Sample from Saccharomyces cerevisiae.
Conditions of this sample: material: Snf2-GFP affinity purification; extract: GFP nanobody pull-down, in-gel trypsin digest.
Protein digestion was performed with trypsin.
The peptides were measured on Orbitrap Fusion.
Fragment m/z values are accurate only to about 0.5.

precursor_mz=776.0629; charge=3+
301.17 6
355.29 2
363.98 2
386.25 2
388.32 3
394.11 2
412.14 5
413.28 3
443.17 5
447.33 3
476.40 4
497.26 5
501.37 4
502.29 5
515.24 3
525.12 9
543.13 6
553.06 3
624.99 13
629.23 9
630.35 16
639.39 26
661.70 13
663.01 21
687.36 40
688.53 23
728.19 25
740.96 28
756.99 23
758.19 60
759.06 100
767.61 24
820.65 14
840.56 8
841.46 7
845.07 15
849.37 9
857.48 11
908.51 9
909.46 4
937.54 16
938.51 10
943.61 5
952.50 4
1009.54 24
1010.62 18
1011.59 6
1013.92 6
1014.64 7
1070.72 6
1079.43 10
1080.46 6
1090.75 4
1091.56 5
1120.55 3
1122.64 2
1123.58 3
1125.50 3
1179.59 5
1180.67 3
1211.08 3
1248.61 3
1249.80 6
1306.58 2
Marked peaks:
502.29	y4
629.23	b6
630.35	y5
687.36	y6
688.53	y6+i
820.65	b15²⁺
849.37	y15²⁺ or b16²⁺
857.48	b8
1070.72	b10
1090.75	b20²⁺
Candidate: SLNSNIN(deam)INVNNNNIGQQQVK, low, 40%; alternatively SLN(deam)SNININVNNNNIGQQQVK, very low, 10%; alternatively SLNSN(deam)ININVNNNNIGQQQVK, very low, 5%
Neutral mass: 2325.167 Da